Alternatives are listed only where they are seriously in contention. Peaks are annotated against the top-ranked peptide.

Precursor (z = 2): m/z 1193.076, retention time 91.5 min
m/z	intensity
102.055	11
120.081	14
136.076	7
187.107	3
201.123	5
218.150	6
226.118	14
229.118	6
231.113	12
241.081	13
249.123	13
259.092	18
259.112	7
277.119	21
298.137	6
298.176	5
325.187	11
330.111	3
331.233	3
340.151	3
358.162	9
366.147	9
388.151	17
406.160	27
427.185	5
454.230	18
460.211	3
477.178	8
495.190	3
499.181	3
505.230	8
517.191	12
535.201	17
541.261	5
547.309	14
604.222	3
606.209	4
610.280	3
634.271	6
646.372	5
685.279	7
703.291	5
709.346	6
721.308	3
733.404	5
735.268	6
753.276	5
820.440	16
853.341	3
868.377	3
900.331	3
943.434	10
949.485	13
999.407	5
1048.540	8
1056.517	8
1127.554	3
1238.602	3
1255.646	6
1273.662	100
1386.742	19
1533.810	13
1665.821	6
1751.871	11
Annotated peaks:
y2 +AK 218.150
y3 +L 331.233
y5 +TD 547.309
y6 +V 646.372
y7 +S 733.404
y8 +S 820.440
y9 +E 949.485
y10 +V 1048.540
y12 +PQ 1273.662
y13 +L 1386.742
y14 +F 1533.810
y16 +SM 1751.871
b2 +EF 277.119
b3 +E 406.160
b4 +E 535.201
b5 +V 634.271
b6 +S 721.308
b8 +MF 999.407
y2-NH3 201.123
y12-H2O 1255.646
b2-H2O 259.112
b3-H2O 388.151
b4-H2O 517.191
b6-H2O 703.291
a1 102.055
a2 249.123
VS internal 187.107
PQ internal 226.118
EV internal 229.118
EE-H2O internal 241.081
EE internal 259.092
PQV internal 325.187
EEV-H2O internal 340.151
EEV internal 358.162
SMF internal 366.147
PQVE internal 454.230
FEEV internal 505.230
PQVES internal 541.261
immonium F 120.081
Rank 1: EFEEVSMFLPQVESSVTDLAK (99%)
Share of listed intensity explained: 80%
Source protein: Nucleolar protein 56 (Nop56, Q8IGT5)
Residues: 21-41
Taxon: Drosophila melanogaster
Observed mass: 2384.137 Da

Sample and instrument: The sample was taken from Drosophila melanogaster. The sample was digested using trypsin. The mass spectrometer used was Q Exactive, with HCD as the fragmentation method.